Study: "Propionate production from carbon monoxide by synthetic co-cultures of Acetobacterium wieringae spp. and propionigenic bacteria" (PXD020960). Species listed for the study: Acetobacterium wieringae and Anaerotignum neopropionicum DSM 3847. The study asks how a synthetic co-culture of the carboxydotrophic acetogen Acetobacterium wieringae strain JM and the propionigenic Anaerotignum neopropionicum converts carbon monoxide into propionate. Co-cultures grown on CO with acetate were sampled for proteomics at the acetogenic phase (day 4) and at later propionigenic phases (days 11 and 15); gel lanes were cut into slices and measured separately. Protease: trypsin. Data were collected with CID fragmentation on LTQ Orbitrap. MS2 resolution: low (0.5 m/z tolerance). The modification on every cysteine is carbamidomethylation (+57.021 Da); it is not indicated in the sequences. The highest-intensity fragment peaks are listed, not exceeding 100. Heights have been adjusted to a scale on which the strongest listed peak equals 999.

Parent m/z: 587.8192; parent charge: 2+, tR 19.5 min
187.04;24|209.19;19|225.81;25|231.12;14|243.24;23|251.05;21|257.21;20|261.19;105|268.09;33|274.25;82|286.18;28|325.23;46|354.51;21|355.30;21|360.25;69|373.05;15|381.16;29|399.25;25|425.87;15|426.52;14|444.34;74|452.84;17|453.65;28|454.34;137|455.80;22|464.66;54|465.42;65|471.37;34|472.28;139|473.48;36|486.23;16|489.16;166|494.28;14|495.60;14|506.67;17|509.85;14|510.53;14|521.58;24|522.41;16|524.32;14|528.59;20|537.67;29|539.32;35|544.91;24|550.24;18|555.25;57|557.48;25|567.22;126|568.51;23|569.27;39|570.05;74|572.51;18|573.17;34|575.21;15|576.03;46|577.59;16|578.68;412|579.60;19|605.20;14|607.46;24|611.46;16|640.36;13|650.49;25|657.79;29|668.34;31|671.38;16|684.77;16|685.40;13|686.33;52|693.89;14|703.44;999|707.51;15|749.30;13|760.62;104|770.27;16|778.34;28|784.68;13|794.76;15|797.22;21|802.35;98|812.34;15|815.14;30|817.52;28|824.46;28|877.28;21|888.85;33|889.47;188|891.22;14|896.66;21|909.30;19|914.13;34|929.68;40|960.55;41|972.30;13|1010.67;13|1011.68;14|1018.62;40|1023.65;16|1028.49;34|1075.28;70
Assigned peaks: y_2 +NK = 261.19, y_3 +V = 360.25, y_4 +E = 489.16, y_6 +IT = 703.44, y_7 +V = 802.35, y_8 +S = 889.47, y_9 +E = 1018.62, b_3 +VGE = 286.18, b_5 +SV = 472.28, b_10 = 1028.49, y_2-H2O = 243.24, b_3-H2O = 268.09, b_4-H2O = 355.30, b_5-H2O = 454.34, b_6-H2O = 567.22, b_7-H2O = 668.34, precursor-H2O^2+ = 578.68, b_5 13C = 473.48
Match: VGESVITEVNK
Conf.: very high, 99%
Modified residues: none
Elemental formula: C50H87N13O19
Precursor mass error: -0.2 ppm
Explained intensity: 55%
Backbone bonds with an ion: 8 of 10
Organism: Acetobacterium wieringae
Neutral mass: 1173.624 Da
Residues the ladder does not order: V1-G2, I6-T7